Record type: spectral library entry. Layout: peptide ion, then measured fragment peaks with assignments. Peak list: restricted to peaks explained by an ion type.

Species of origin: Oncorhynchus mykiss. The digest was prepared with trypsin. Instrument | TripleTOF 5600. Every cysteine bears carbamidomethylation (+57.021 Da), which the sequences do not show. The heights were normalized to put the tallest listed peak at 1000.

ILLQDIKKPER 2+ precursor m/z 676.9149
```text
885.516=1000 "y7"
529.311=605 "y4"
227.176=502 "b2"
1126.661=442 "y9"
657.405=355 "y5"
770.484=259 "y6"
```
How sure: 99%

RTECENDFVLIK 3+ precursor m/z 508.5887
```text
547.224=1000 "b4"
387.197=902 "b3"
734.442=898 "y6"
619.420=764 "y5"
472.348=738 "y4"
676.273=635 "b5"
848.489=606 "y7"
373.279=587 "y3"
260.200=369 "y2"
1264.567=281 "b10"
1052.416=263 "b8"
888.329=258 "b7-17"
359.205=229 "a3"
1035.372=229 "b8-17"
258.159=209 "b2"
790.302=192 "b6"
230.076=156 "internal-ND"
529.216=140 "b4-18"
905.338=140 "b7"
960.511=140 "y8-17"
1134.459=123 "b9-17"
887.331=122 "b7-18"
1151.472=106 "b9"
```
How sure: 99%

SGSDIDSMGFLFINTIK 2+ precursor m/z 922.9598
```text
1385.702=1000 "y12"
1052.610=913 "y9"
329.109=738 "b4-18"
735.440=600 "y6"
1270.685=589 "y11"
347.122=481 "b4"
432.210=431 "a5"
475.288=396 "y4"
1183.655=309 "y10"
588.363=280 "y5"
460.205=175 "b5"
242.079=168 "internal-GSD-18"
203.066=162 "internal-SD"
260.088=142 "internal-GSD"
229.120=140 "internal-DI"
261.161=140 "internal-FL"
575.241=140 "b6"
228.134=139 "internal-IN"
1367.716=139 "y12-18"
```
How sure: 98%

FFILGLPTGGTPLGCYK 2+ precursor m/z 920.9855
```text
1150.561=1000 "y11"
737.366=414 "y6"
295.148=340 "b2"
267.149=227 "a2"
1320.683=212 "y13"
578.335=162 "b5"
408.230=138 "b3"
527.234=124 "y4"
470.205=99 "y3"
268.167=88 "internal-GLP"
952.443=88 "y9"
550.337=87 "a5"
1132.546=75 "y11-18"
1433.731=75 "y14"
261.160=75 "internal-FI"
838.436=75 "y16-18^2+"
```
How sure: 99%

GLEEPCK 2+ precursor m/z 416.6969
```text
662.283=1000 "y5"
404.197=686 "y3"
644.270=245 "y5-18"
515.230=193 "y4-18"
533.238=180 "y4"
258.092=120 "internal-PC"
307.143=100 "y2"
300.154=60 "b3"
230.096=44 "internal-PC-28"
429.195=32 "b4"
407.691=29 "prec-18^2+"
386.185=24 "y3-18"
243.133=20 "internal-LE"
331.646=19 "y5^2+"
289.134=17 "y2-18"
686.280=11 "b6"
775.360=11 "y6"
290.119=10 "y2-17"
```
How sure: 99%

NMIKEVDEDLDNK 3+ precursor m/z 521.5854
```text
261.151=1000 "y2"
604.294=885 "y5"
659.341=881 "y11^2+"
733.335=809 "y6"
848.370=765 "y7"
1076.491=656 "y9"
376.180=513 "y3"
947.430=443 "y8"
218.094=437 "a2"
697.365=437 "b6-18"
489.257=334 "y4"
```
How sure: 99%